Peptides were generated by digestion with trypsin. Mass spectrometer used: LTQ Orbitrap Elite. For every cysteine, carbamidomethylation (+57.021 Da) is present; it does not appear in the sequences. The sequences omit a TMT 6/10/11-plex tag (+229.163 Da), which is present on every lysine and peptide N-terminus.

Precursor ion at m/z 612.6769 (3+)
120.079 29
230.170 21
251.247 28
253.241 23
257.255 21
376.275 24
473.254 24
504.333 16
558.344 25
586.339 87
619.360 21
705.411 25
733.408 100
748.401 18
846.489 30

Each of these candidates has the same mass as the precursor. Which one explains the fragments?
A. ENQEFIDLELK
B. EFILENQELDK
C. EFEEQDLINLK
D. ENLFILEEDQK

D fits best.

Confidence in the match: high
Assignments: immonium F 120.08 | tag ion 230.17 | y(1)+ 376.28 | b(2)+ 473.25 | y(2)+ 504.33 | a(3)+ 558.34 | b(3)+ 586.34 | y(3)+ 619.36 | a(4)+ 705.41 | b(4)+ 733.41 | y(4)+ 748.40 | b(5)+ 846.49